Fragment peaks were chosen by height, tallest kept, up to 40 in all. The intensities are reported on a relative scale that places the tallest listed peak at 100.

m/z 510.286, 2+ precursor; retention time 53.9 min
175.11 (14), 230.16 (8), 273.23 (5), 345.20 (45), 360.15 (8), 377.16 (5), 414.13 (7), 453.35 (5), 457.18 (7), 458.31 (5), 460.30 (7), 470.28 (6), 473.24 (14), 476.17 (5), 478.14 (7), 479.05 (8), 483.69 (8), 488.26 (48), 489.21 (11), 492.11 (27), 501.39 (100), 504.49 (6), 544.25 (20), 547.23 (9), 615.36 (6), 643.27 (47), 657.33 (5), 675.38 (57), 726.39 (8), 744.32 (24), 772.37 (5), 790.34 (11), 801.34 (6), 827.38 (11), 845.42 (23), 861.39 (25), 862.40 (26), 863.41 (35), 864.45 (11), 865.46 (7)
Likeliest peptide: [TMT6plex]-DQAVTTR
Reliability: 99%
Modifications: a TMT 6/10/11-plex tag on the N-terminus; Share of listed intensity explained: 58%; Measured neutral mass: 1018.557 Da; Order not shown by the fragments: none
Peak assignments: 501.39 precursor-H2O(2+), 675.38 y6, 643.27 b4, 345.20 b1, 744.32 b5, 845.42 b6, 544.25 b3, 175.11 y1, 473.24 b2, 827.38 b6-H2O, 547.23 y5, 726.39 b5-H2O, 360.15 y3-NH3, 615.36 a4, 476.17 y4, 657.33 y6-H2O, 377.16 y3

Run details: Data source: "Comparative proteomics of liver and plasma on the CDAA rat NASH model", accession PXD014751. The sample derives from Rattus norvegicus. The protein sample was treated with trypsin for digestion. Precursors were fragmented using CID; instrument: Orbitrap Fusion Lumos. Expect fragment mass errors of up to 0.5 m/z.